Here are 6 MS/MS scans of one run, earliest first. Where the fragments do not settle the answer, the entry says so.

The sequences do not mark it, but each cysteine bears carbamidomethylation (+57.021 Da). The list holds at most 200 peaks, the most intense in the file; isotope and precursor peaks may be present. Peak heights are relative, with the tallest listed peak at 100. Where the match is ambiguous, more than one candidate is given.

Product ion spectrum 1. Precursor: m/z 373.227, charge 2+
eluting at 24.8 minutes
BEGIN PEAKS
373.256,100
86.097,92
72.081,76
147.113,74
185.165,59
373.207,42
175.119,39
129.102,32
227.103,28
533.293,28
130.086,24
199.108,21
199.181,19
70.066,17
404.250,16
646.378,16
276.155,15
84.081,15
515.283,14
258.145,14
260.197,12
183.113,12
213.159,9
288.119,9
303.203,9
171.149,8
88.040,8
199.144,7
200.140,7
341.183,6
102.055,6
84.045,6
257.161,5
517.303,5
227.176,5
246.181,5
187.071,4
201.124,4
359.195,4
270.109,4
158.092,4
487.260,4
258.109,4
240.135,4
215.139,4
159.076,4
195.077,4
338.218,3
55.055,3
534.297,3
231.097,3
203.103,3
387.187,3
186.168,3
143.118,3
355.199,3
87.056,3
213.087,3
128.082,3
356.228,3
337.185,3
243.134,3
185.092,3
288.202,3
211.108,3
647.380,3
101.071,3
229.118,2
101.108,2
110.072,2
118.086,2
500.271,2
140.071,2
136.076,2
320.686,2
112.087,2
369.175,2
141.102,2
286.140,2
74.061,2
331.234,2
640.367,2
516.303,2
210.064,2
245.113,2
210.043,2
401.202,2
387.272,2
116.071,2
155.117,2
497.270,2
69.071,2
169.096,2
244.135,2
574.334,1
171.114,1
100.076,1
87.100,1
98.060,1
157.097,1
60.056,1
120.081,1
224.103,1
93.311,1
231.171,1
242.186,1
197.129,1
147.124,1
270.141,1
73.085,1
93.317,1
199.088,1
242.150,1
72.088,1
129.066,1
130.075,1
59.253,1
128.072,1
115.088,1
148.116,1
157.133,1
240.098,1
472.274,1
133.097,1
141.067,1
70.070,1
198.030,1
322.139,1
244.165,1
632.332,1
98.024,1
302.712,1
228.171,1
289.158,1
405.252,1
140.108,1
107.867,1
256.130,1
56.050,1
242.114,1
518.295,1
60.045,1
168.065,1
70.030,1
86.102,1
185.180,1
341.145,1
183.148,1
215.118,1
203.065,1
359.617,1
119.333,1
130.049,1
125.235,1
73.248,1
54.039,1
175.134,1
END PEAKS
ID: VIETGVK
Assignment confidence: highly likely, 95%
Share of listed intensity explained: 52%
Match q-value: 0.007
Explained peaks:
- 72.08: immonium V
- 73.09: immonium V isotope
- 74.06: immonium T
- 84.05: immonium E-H2O
- 84.08: immonium K-NH3
- 86.10: immonium L/I
- 87.10: immonium L/I isotope
- 101.11: immonium K
- 102.06: immonium E
- 129.10: y1-H2O
- 130.09: y1-NH3
- 141.07: int TG-H2O
- 147.11: y1
- 148.12: y1 isotope
- 157.10: int GV
- 159.08: int TG
- 185.17: a2
- 186.17: a2 isotope
- 203.10: int ET-CO
- 213.09: int ET-H2O
- 213.16: b2
- 215.14: int IE-CO
- 228.17: y2-H2O
- 231.10: int ET
- 243.13: int IE
- 246.18: y2
- 258.15: y5-H2O++
- 270.11: int ETG-H2O
- 288.12: int ETG
- 303.20: y3
- 387.19: int ETGV
- 401.20: int IETG
- 404.25: y4
- 405.25: y4 isotope
- 472.27: a5
- 500.27: b5
- 515.28: y5-H2O
- 533.29: y5
- 534.30: y5 isotope
- 646.38: y6
- 647.38: y6 isotope

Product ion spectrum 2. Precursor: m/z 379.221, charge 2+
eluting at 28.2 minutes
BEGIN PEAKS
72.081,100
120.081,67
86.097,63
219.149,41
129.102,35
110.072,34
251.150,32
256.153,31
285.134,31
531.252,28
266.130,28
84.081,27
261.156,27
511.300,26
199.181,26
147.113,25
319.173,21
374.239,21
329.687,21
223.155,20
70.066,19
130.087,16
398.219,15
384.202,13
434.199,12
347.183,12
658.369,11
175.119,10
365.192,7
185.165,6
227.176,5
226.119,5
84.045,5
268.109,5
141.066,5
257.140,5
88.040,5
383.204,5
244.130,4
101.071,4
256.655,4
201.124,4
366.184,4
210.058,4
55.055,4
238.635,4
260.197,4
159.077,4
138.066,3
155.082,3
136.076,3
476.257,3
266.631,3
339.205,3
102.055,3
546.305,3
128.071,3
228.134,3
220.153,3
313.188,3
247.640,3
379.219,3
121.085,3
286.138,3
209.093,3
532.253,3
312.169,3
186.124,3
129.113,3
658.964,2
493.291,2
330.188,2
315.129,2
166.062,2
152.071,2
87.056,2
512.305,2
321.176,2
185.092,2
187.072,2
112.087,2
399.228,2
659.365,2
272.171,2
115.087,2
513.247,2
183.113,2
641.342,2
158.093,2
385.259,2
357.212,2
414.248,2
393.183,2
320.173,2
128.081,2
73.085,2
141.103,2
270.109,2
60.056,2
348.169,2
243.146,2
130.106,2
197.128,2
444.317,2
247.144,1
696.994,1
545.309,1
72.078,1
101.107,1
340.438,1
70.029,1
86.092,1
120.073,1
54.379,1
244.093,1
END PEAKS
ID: none found

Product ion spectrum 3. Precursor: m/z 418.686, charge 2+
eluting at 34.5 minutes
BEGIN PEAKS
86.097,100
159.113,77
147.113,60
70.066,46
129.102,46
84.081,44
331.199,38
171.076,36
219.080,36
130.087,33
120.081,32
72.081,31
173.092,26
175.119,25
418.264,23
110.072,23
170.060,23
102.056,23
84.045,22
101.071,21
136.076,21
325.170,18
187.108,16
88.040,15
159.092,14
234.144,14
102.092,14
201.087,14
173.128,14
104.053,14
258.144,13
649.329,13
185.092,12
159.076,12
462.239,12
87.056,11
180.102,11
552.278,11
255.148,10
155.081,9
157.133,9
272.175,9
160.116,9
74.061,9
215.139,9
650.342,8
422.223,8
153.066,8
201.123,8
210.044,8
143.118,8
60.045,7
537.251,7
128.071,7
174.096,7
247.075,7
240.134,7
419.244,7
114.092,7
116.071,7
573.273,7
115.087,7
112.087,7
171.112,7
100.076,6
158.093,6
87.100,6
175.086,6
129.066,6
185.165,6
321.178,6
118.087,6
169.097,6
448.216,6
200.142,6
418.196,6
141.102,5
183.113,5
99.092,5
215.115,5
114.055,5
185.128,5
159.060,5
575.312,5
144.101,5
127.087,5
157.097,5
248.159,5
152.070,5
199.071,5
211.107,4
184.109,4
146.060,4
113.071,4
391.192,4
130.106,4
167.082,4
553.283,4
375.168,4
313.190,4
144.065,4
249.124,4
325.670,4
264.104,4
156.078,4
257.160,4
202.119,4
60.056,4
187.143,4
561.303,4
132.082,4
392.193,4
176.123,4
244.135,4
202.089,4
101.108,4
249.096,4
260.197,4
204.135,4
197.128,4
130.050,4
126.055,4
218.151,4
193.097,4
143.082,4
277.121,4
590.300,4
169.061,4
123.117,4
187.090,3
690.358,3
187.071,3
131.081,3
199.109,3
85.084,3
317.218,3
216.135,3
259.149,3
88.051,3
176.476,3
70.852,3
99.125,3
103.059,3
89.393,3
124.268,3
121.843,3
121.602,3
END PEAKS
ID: DMQMPSK
Assignment confidence: highly likely, 85%
Share of listed intensity explained: 28%
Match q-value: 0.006
Explained peaks:
- 60.05: immonium S
- 70.07: immonium P
- 84.05: immonium Q-NH3
- 84.08: immonium K-NH3
- 85.08: immonium K-NH3 isotope
- 88.04: a1
- 101.07: immonium Q
- 101.11: immonium K
- 104.05: immonium M
- 129.10: y1-H2O
- 130.09: y1-NH3
- 130.11: y1-H2O isotope
- 147.11: y1
- 216.14: y2-H2O
- 219.08: a2
- 234.14: y2
- 247.08: b2
- 313.19: y3-H2O
- 331.20: y3
- 462.24: y4
- 573.27: y5-NH3
- 590.30: y5

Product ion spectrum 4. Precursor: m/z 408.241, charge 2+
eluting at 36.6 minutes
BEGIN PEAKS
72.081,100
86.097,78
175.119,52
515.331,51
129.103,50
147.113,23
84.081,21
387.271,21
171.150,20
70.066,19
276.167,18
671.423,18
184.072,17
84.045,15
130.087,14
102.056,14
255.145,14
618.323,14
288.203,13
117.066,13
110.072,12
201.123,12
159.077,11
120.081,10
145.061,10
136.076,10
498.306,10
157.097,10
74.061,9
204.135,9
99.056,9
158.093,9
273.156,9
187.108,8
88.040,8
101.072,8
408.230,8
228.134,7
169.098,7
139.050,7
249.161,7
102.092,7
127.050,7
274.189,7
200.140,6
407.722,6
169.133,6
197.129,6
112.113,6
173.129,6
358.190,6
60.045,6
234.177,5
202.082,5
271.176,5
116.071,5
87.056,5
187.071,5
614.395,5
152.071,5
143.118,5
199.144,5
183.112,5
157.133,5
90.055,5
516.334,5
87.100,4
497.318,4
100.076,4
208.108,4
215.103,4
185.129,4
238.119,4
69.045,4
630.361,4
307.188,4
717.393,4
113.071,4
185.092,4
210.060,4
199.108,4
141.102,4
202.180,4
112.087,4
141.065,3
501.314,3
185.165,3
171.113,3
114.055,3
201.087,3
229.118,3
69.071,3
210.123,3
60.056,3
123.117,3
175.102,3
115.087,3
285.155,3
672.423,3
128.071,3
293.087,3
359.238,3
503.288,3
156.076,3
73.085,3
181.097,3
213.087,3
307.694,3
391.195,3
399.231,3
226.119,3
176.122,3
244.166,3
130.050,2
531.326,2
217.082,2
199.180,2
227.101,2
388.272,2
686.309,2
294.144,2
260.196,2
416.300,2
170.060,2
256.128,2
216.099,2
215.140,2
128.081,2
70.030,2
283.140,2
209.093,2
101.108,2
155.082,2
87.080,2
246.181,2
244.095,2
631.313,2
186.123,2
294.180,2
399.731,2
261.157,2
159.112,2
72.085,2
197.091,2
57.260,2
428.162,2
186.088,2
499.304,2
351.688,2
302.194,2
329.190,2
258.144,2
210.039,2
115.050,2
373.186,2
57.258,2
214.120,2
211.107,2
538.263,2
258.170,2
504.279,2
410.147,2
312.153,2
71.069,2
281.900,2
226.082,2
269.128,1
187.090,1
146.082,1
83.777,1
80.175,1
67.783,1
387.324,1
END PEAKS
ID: GSGVQVIR
Assignment confidence: highly likely, 90%
Share of listed intensity explained: 47%
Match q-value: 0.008
Explained peaks:
- 60.05: immonium S
- 72.08: immonium V
- 73.09: immonium V isotope
- 84.05: immonium Q-NH3
- 86.10: immonium L/I
- 87.10: immonium L/I isotope
- 101.07: immonium Q
- 112.09: immonium R-NH3
- 117.07: a2
- 127.05: b2-H2O
- 129.10: int GV-CO
- 145.06: b2
- 157.10: int GV
- 158.09: y1-NH3
- 175.12: y1
- 176.12: y1 isotope
- 184.07: b3-H2O
- 200.14: int VQ-CO
- 202.08: b3
- 228.13: int VQ
- 258.17: y4++
- 271.18: y2-NH3
- 283.14: b4-H2O
- 285.16: int GVQ
- 288.20: y2
- 387.27: y3
- 388.27: y3 isotope
- 399.23: prec-H2O++
- 399.73: prec-H2O++ isotope
- 497.32: y4-H2O
- 498.31: y4-NH3
- 499.30: y4-NH3 isotope
- 515.33: y4
- 516.33: y4 isotope
- 614.40: y5
- 671.42: y6
- 672.42: y6 isotope

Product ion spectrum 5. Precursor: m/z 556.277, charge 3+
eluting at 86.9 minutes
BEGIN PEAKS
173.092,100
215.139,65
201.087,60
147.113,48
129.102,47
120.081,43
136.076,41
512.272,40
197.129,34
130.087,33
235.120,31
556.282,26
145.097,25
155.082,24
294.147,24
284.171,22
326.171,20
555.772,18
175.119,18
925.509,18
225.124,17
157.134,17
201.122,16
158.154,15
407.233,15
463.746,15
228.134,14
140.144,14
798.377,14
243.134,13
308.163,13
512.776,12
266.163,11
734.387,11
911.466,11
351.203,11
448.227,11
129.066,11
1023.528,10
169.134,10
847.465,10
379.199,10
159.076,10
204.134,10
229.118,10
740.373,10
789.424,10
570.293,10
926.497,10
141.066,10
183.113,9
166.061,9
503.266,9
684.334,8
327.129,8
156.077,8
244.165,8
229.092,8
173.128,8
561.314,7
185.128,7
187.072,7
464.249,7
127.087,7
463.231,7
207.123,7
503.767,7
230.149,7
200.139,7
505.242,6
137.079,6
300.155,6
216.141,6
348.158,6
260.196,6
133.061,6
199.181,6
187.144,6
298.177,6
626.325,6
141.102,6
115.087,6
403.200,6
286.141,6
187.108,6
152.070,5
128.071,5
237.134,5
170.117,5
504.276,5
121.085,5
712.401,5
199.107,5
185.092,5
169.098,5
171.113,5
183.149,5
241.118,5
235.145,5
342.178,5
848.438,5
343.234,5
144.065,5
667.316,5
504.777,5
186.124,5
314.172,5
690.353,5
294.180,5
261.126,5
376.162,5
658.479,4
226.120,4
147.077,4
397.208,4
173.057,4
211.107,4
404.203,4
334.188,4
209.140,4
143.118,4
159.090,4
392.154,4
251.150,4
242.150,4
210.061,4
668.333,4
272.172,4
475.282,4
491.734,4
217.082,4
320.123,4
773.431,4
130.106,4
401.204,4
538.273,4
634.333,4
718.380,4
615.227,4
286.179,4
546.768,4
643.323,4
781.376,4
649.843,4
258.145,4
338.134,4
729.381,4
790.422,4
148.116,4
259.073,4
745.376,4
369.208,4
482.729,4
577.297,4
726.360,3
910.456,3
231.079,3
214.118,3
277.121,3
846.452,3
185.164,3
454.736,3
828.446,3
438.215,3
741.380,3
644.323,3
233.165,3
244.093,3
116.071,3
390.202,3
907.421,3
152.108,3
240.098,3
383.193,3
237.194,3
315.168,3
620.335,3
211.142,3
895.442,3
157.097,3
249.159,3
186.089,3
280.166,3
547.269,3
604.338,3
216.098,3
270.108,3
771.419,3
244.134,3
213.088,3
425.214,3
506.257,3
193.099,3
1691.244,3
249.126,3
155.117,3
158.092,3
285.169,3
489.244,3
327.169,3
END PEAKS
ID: not identified

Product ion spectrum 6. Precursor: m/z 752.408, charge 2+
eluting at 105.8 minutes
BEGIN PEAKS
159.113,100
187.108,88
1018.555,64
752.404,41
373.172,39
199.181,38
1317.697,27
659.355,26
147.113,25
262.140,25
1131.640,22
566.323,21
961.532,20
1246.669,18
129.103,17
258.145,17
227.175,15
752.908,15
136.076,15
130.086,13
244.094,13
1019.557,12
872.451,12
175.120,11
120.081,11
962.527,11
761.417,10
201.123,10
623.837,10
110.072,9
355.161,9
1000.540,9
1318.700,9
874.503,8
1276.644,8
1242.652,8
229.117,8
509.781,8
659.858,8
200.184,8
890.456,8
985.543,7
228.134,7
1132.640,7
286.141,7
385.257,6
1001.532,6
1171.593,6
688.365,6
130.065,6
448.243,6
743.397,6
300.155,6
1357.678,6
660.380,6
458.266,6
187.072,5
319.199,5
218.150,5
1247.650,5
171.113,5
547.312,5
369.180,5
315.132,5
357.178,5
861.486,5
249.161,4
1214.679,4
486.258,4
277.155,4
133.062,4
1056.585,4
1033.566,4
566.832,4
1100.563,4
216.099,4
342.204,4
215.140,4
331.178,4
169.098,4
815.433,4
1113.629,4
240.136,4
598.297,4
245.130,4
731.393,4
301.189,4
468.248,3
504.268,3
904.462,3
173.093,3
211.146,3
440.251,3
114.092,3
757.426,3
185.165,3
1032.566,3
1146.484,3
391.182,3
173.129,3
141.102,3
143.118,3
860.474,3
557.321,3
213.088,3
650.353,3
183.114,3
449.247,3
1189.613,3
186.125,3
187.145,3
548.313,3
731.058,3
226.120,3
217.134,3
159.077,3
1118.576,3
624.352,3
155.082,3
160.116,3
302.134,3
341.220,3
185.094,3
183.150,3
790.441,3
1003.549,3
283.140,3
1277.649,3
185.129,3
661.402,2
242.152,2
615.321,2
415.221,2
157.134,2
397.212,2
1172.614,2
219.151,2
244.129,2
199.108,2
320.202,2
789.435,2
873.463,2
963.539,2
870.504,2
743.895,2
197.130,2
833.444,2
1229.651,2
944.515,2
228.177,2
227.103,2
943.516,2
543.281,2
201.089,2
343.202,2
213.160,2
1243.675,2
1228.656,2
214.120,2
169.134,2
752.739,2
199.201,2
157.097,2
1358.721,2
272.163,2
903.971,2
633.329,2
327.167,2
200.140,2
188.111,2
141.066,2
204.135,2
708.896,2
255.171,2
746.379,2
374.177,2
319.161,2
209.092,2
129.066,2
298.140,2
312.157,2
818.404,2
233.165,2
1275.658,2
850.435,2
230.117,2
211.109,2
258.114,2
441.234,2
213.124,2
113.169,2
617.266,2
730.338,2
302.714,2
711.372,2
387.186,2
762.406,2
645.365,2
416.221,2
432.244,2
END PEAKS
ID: SVESIEKARLDEK
Assignment confidence: less likely, 25%
Explained peaks:
- 129.10: y1-H2O
- 130.09: y1-NH3
- 147.11: y1
- 159.11: a2
- 160.12: a2 isotope
- 169.10: b2-H2O
- 187.11: b2
- 188.11: b2 isotope
- 258.15: y2-H2O
- 298.14: b3-H2O
- 373.17: y3-H2O
- 374.18: y3-H2O isotope
- 391.18: y3
- 486.26: y4-H2O
- 504.27: y4
- 557.32: b10++
- 650.35: y11-H2O++
- 659.36: y11++
- 659.86: y11++ isotope
- 660.38: y5
- 708.90: y12++
- 731.39: y6
- 743.40: prec-H2O++
- 743.90: prec-H2O++ isotope
- 752.40: prec++
- 752.91: prec++ isotope
- 1000.54: b9
- 1113.63: b10
- 1228.66: b11
- 1229.65: b11 isotope
- 1317.70: y11
- 1318.70: y11 isotope
- 1357.68: b12

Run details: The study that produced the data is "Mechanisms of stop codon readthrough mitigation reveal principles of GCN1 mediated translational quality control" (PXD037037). The study's record names Caenorhabditis elegans and Homo sapiens. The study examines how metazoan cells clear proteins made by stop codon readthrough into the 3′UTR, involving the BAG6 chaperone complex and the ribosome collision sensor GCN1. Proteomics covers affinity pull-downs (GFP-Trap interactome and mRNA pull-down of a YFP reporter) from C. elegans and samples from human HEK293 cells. Enzymatic digestion was performed using trypsin. Mass spectrometer Q Exactive HF, fragmentation HCD.